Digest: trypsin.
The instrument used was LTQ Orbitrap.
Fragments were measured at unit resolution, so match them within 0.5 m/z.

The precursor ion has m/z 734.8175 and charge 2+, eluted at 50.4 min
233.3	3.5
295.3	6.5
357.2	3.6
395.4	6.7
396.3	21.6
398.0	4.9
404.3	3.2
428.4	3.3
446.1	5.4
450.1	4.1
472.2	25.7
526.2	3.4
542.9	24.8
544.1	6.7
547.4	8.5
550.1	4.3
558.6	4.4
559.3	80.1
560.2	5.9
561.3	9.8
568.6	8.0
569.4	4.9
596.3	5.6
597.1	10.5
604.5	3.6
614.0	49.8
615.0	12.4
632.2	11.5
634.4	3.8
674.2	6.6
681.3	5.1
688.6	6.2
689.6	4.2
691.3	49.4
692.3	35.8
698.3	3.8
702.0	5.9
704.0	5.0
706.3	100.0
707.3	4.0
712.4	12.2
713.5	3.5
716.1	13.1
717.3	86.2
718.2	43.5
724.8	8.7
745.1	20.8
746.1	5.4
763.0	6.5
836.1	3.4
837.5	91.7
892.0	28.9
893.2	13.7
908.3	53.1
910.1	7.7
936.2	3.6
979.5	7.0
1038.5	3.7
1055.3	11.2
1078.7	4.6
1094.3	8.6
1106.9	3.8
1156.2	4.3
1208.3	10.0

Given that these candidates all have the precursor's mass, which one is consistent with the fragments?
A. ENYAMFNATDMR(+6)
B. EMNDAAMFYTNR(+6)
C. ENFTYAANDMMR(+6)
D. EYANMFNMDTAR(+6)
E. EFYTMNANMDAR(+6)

B; EMNDAAMFYTNR(+6).

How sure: high, 99%
Peak assignments:
* 295.3 = y2+
* 396.3 = y3+
* 559.3 = y4+
* 706.3 = y5+
* 837.5 = y6+
* 908.3 = y7+
* 979.5 = y8+
* 1094.3 = y9+
* 1208.3 = y10+
* 561.3 = b5+
* 632.2 = b6+
* 910.1 = b8+
* 357.2 = b3-H2O+
* 472.2 = b4-H2O+
* 745.1 = b7-H2O+
* 1055.3 = b9-H2O+
* 560.2 = y4+ 13C
* 707.3 = y5+ 13C
* 746.1 = b7-H2O+ 13C